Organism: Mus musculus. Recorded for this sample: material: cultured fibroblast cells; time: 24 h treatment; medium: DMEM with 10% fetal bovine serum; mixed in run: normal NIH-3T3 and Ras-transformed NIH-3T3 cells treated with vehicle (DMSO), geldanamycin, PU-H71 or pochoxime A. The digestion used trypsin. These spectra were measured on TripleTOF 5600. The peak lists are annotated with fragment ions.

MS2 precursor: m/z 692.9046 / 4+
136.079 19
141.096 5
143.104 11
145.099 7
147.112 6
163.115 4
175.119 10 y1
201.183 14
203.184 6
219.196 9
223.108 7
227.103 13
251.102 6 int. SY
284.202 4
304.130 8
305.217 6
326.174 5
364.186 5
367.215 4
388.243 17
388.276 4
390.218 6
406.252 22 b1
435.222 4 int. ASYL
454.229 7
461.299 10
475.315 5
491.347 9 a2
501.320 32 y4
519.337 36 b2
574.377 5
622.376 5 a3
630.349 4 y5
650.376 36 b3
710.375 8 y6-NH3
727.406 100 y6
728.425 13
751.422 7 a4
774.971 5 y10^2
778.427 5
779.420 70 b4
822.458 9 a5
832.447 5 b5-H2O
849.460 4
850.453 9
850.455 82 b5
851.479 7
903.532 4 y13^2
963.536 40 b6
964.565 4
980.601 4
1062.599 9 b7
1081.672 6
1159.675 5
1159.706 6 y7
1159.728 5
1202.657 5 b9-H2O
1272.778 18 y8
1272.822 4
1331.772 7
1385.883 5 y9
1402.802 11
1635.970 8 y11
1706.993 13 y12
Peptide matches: {"[iTRAQ8plex]-TLMEALVASYLIK[iTRAQ8plex]PEVQVR": "very high"}
Mods: an iTRAQ 8-plex tag on the N-terminus and an iTRAQ 8-plex tag on K13
Error: -8.6 ppm
Explained intensity: 67%
Bond coverage: 16 of 18
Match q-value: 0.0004
From protein: Proteasome adapter and scaffold protein ECM29 (Ecpas, Q6PDI5)
Precursor neutral mass: 2767.589 Da
Order not fixed by the main ion series: V16-V18